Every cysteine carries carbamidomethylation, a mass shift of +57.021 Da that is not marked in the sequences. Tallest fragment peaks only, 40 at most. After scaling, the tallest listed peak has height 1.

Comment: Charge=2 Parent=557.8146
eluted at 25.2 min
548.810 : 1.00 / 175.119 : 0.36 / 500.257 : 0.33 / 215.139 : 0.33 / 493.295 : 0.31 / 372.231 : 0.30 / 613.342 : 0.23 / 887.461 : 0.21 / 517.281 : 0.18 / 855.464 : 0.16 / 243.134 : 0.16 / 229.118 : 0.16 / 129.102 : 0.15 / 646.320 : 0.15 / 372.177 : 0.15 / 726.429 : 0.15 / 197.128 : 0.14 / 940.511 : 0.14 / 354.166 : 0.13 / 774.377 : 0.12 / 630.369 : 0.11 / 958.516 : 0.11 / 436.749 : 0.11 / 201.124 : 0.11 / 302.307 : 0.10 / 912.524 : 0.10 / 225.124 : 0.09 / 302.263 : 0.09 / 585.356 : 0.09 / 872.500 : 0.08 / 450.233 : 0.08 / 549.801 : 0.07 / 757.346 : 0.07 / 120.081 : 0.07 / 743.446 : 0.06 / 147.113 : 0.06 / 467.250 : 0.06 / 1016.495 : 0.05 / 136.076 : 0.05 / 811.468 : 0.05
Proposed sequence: ELELLGRER (near certain)
PTMs: none; Intensity explained: 69%; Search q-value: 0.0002; From protein: Peripherin (PRPH, P41219); Protein's organism: Homo sapiens; Order not shown by the fragments: G6-R7
Interpreted peaks:
175.119 y1
215.139 a2
225.124 b2-H2O
243.134 b2
354.166 b3-H2O
372.177 b3
372.231 y6²⁺
436.749 y7²⁺
467.250 b4-H2O
493.295 y8²⁺
500.257 y4-NH3
517.281 y4
548.810 precursor-H2O²⁺
613.342 y5-NH3
630.369 y5
726.429 y6-NH3
743.446 y6
811.468 b7
855.464 y7-NH3
872.500 y7
940.511 b8
Apparently also in the isolation window: VELQELNDR (2+), giving b2 229.118, y5 646.320, y6 774.377, y7 887.461, y8 1016.495

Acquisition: Organism(s): Homo sapiens. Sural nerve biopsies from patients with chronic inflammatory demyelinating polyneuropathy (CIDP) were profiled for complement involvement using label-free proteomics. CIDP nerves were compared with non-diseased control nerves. Sample details: material: sural nerve. Enzyme used for proteolysis: trypsin. MS/MS on Q Exactive HF, fragmentation by HCD.